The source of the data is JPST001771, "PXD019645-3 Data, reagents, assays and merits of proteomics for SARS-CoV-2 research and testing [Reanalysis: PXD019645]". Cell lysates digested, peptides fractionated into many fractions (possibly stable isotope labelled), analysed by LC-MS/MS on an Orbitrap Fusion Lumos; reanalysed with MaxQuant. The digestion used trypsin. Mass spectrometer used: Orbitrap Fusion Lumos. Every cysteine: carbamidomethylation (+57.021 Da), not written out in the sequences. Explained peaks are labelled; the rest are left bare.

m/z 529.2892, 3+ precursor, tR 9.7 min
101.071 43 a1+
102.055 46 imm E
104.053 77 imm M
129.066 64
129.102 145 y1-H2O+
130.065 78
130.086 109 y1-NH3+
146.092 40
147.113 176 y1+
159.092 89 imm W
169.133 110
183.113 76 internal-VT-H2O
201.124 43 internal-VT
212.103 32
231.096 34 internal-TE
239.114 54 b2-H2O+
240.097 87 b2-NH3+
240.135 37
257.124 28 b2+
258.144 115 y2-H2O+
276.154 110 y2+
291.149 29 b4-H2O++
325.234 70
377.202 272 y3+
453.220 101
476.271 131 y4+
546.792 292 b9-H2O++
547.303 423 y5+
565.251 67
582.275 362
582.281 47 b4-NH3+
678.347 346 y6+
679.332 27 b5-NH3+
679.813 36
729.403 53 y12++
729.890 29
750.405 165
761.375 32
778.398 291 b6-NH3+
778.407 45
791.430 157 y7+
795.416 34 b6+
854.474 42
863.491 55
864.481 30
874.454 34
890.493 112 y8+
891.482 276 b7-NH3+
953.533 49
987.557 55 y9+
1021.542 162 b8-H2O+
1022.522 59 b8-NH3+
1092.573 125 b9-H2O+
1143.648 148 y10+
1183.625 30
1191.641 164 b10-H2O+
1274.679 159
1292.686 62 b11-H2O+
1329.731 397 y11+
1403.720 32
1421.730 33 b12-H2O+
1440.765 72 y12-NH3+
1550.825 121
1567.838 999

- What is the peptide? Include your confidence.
  QQWRPVLMAVTEK (0.99)

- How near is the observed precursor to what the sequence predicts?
  The calculated m/z comes out at 529.2888, for an error of +0.7 ppm.

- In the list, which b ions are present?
  b2 and b6.